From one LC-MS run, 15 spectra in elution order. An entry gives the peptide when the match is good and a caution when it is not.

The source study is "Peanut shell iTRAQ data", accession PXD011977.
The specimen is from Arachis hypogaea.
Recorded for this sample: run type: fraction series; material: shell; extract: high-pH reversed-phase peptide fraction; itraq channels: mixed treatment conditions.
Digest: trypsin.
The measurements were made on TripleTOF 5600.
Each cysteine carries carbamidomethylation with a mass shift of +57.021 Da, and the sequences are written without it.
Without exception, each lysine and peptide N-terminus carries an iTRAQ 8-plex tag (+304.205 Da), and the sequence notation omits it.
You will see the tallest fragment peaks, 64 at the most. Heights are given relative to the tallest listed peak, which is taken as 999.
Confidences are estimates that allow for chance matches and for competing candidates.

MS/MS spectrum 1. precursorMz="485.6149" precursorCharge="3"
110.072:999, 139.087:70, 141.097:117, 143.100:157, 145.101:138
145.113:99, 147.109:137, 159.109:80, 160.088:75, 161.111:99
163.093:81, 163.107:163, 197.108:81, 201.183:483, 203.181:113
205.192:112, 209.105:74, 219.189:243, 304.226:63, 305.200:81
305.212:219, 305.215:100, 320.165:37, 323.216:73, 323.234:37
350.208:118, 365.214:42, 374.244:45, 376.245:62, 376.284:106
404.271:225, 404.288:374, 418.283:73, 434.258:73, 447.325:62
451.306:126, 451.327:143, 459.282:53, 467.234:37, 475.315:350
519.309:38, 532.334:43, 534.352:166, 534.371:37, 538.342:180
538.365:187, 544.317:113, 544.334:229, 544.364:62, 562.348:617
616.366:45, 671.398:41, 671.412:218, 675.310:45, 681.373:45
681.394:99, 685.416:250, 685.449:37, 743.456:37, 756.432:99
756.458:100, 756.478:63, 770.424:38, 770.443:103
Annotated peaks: 110.072 [immonium H], 305.212 [intact tag], 350.208 [b4^2], 376.284 [a1], 447.325 [a2], 475.315 [b2], 534.352 [a3], 538.342 [y2], 544.334 [b3-H2O], 562.348 [b3], 681.394 [b4-H2O], 685.416 [y3], 756.458 [y4], 770.443 [b5]
Assignment: VASHAFSK - 90%
Matched intensity: 41%

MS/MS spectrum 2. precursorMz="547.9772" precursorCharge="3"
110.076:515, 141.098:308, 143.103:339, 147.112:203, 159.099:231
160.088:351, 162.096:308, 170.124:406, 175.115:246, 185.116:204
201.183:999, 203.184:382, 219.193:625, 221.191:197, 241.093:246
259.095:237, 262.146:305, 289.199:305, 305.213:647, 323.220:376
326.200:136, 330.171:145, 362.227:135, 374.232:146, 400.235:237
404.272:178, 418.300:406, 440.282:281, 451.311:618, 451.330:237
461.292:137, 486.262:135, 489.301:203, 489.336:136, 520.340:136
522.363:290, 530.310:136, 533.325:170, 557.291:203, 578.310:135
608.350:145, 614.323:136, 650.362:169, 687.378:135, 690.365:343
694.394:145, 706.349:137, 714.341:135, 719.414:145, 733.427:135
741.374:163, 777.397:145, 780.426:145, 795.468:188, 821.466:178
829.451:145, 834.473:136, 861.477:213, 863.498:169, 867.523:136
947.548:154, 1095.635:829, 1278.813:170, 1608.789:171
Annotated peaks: no ion series assigned
Assignment: none found

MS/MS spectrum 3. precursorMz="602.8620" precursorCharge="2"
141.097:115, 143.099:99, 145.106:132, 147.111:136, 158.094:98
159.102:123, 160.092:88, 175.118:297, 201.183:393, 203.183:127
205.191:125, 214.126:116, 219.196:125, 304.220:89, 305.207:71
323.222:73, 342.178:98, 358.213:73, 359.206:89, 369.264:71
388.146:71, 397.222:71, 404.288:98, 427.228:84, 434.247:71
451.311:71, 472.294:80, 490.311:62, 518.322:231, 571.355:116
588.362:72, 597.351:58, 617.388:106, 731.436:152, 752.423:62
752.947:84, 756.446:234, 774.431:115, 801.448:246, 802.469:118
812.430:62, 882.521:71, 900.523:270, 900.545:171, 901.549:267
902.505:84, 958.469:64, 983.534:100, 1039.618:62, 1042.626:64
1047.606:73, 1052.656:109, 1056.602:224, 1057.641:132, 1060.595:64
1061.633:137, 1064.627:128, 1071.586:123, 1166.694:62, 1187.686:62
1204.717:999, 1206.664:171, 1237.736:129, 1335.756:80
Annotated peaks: 158.094 [y1-NH3], 175.118 [y1], 358.213 [y3-NH3], 404.288 [b1], 518.322 [b2], 617.388 [b3], 731.436 [b4], 801.448 [y7]
Assignment: VNVNVTVR - 60%; else something else - 40%

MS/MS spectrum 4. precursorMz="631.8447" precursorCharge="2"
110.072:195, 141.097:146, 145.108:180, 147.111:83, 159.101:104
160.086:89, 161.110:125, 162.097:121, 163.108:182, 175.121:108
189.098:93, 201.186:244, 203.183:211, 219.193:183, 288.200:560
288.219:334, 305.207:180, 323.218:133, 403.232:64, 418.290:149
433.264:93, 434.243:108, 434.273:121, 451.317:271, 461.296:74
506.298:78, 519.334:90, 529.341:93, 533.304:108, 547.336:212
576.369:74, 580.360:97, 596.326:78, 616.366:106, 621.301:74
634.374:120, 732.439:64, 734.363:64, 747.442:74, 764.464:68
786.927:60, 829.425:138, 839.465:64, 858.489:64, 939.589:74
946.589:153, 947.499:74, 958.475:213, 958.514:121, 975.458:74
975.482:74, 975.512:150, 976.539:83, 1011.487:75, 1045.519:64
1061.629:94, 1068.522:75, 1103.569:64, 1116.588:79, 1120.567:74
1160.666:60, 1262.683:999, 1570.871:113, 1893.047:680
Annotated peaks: 175.121 [y1], 288.200 [y2], 403.232 [y3], 519.334 [a2], 547.336 [b2], 616.366 [b3-H2O], 634.374 [b3], 829.425 [y7], 947.499 [a6], 975.482 [b6], 1262.683 [prec]
Assignment: EISPEDIR - 80%; else something else - 20%

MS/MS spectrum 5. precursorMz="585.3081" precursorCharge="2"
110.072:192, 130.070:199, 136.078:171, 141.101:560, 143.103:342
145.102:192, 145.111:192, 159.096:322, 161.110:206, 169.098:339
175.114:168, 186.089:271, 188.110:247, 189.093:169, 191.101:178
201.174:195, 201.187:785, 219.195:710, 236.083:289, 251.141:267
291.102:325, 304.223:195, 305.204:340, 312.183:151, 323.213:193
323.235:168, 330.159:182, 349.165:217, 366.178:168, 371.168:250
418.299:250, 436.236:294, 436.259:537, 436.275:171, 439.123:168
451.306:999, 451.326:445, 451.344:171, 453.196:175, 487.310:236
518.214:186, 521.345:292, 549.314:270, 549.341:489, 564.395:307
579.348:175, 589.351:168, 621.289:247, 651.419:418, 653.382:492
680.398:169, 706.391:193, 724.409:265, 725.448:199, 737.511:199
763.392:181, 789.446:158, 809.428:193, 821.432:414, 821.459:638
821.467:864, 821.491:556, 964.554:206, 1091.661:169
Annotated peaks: no ion series assigned
Assignment: unidentified

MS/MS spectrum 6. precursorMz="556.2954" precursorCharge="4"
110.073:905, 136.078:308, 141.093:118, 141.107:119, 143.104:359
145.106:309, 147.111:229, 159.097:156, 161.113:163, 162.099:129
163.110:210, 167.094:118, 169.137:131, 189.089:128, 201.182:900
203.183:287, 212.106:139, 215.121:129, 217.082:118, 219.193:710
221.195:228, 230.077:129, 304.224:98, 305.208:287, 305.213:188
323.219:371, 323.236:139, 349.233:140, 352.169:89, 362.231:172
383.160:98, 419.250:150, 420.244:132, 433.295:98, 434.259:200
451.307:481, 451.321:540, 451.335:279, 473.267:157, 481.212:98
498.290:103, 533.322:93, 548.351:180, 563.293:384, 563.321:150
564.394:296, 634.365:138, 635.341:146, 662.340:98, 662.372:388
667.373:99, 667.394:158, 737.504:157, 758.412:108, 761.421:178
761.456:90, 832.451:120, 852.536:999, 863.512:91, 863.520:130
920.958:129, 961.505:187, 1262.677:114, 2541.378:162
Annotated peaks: 305.213 [intact tag], 434.259 [b1], 451.321 [y1], 563.293 [b2], 634.365 [a3], 662.372 [b3], 667.394 [y3], 761.421 [b4], 863.512 [y5], 961.505 [b6]
Assignment: EEVVAEVNGGAPVTDK - 85%; else something else - 15%
Matched intensity: 17%

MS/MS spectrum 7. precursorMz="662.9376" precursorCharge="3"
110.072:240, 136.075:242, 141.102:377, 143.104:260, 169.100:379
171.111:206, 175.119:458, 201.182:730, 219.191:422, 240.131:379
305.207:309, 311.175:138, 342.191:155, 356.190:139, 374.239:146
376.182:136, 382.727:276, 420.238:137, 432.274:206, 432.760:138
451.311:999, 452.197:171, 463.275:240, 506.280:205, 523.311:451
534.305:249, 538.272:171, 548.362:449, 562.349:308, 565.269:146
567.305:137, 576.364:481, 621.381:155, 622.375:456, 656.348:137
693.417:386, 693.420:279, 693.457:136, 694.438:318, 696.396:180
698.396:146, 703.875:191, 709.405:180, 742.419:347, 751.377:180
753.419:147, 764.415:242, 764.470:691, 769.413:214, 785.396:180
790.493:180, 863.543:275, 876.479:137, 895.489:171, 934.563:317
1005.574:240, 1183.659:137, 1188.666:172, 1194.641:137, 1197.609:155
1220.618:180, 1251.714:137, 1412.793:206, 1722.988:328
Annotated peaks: no ion series assigned
Assignment: no peptide assigned

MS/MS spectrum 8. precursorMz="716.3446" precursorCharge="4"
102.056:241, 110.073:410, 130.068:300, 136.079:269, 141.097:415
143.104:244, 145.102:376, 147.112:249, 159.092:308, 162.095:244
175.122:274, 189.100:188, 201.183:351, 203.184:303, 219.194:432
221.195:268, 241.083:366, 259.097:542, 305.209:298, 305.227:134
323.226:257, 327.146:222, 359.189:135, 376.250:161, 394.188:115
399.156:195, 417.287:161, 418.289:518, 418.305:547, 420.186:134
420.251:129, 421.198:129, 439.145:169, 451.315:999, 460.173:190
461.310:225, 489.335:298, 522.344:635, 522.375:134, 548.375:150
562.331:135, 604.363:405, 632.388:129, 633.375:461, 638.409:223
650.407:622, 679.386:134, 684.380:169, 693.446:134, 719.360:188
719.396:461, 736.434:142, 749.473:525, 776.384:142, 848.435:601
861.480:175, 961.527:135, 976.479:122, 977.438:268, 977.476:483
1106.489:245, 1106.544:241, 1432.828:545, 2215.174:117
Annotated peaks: 102.056 [immonium E], 418.305 [b1], 420.186 [internal-FSNA], 451.315 [y1], 489.335 [b2], 604.363 [b3], 633.375 [y3-NH3], 650.407 [y3], 719.396 [b4], 749.473 [y4], 848.435 [b5], 977.476 [b6]
Assignment: LADDEEEETDAGDFSNAVQAK - 90%
Matched intensity: 31%

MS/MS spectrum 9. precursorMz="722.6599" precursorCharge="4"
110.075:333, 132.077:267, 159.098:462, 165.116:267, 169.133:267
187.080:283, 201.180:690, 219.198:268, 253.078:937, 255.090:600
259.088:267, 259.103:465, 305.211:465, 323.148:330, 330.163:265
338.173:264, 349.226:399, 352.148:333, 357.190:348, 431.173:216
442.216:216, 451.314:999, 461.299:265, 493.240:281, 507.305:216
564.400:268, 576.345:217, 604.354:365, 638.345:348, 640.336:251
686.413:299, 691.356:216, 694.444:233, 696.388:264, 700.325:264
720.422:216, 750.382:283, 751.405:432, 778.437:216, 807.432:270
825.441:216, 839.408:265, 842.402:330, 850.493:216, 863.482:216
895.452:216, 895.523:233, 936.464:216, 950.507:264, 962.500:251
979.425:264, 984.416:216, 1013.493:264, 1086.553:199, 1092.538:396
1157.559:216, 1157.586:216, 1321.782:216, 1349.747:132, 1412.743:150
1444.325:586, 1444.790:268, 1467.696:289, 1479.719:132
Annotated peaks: no ion series assigned
Assignment: no reliable match

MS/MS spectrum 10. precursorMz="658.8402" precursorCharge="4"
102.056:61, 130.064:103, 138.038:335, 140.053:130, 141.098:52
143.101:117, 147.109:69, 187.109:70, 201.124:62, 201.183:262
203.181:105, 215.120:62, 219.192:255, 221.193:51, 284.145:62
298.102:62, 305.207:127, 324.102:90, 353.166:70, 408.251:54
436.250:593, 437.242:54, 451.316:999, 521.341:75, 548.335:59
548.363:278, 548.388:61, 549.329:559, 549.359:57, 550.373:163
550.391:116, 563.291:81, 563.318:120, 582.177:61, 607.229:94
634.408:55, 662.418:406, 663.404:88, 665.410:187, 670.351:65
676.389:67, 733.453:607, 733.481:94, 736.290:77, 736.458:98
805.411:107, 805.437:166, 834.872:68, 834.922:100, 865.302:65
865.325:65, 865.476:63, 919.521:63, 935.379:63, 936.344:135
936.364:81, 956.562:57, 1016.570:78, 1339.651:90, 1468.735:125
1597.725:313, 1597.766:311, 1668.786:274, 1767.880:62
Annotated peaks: 451.316 [y1], 548.363 [y2], 563.291 [b2], 663.404 [y3], 676.389 [b3], 865.476 [y5], 919.521 [b5], 1767.880 [b13]
Assignment: EELRSLGAQMAYNTTDPK - 60%; else something else - 40%

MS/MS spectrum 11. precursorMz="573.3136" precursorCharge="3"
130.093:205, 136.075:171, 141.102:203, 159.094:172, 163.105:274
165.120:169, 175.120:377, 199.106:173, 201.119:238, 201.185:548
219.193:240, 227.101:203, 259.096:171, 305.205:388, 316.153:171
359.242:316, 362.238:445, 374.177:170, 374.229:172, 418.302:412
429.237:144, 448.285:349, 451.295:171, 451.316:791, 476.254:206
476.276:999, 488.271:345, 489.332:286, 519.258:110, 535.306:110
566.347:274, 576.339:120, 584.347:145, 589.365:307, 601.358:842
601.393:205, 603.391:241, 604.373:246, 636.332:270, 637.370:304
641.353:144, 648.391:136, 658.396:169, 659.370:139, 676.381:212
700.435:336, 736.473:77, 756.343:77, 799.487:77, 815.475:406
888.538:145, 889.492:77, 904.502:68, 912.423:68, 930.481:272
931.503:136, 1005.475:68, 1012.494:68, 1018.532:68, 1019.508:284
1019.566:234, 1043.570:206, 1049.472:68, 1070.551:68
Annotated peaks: 159.094 [immonium W], 175.120 [y1], 359.242 [y3], 362.238 [b1], 448.285 [a3], 476.276 [b3], 589.365 [b4], 641.353 [y11-H2O^2], 700.435 [y6], 889.492 [b6], 1018.532 [b7]
Assignment: GGGIWNELVEAIR - 65%; else something else - 35%

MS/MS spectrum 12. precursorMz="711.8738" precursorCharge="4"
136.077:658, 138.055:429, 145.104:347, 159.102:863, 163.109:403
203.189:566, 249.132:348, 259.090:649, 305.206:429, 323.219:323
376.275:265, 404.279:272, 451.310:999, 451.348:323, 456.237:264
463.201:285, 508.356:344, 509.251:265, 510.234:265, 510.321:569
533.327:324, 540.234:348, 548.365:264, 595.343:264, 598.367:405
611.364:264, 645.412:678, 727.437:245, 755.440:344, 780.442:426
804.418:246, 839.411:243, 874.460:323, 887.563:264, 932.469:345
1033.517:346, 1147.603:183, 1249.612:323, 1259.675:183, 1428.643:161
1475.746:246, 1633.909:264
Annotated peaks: no ion series assigned
Assignment: no confident match

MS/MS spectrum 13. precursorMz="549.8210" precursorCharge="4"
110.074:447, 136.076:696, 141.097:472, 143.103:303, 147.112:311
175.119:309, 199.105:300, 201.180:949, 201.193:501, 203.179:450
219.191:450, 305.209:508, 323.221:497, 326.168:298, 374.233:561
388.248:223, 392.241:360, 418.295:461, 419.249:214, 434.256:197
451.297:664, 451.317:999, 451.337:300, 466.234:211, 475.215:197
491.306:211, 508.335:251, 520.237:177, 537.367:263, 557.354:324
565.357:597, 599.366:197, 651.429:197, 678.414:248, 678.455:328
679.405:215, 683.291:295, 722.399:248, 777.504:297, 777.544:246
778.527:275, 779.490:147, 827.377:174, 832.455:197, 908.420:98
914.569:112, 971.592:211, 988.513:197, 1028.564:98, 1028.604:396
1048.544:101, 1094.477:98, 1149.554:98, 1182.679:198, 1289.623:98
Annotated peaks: 110.074 [immonium H], 305.209 [intact tag], 418.295 [b1], 451.317 [y1], 537.367 [a2], 565.357 [b2], 678.455 [b3], 679.405 [b10-H2O^2], 777.504 [b4], 914.569 [b5], 971.592 [b6], 1028.604 [b7]
Assignment: IFIVHGGLFSVDGVK - 80%; else something else - 20%

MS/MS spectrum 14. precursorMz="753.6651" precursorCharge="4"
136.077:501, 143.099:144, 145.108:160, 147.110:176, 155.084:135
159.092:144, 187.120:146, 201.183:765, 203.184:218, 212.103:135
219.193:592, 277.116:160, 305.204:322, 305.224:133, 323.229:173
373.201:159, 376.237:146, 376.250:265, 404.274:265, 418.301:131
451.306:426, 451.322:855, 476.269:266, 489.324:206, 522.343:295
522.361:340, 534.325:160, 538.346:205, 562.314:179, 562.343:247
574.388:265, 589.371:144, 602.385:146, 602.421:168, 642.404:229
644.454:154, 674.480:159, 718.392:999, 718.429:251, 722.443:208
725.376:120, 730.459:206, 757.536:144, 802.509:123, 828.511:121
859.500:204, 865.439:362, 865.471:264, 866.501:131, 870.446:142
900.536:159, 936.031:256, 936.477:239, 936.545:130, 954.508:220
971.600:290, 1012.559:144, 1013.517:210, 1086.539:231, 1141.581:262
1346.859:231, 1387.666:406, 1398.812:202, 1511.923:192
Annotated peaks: 451.322 [y1], 476.269 [b2], 522.361 [y2], 589.371 [b3], 642.404 [y6^2], 718.392 [b4], 865.471 [b5], 936.031 [y11^2], 1012.559 [b6], 1141.581 [b7], 1387.666 [b9], 1511.923 [y8]
Assignment: GNLEFFEMDLLDKESIAK - 95%
Matched intensity: 28%

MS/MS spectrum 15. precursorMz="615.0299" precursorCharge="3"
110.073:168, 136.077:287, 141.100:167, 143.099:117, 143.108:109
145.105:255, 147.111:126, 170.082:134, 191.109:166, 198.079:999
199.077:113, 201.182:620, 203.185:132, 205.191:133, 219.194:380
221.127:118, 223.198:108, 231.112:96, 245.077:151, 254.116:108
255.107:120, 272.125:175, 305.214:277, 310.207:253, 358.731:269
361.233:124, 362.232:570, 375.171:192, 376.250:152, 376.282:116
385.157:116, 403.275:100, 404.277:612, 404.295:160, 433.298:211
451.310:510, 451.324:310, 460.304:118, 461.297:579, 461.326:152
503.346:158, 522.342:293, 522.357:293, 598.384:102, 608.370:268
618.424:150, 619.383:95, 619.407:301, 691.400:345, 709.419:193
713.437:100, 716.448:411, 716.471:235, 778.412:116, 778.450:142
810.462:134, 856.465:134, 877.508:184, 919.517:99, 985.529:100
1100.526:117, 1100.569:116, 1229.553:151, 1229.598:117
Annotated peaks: 136.077 [immonium Y], 305.214 [intact tag], 376.282 [a1], 404.277 [b1], 451.324 [y1], 522.357 [y2], 618.424 [y3-NH3], 778.450 [b4], 877.508 [b5]
Assignment: VPYNVLMSLAK - 50%; else something else - 50%
Further peaks fit a co-eluting peptide: GVFTFEDEITSTLPPAK (4+), giving 608.370 [b3], 619.407 [y3], 709.419 [b4], 985.529 [b6], 1229.598 [b8]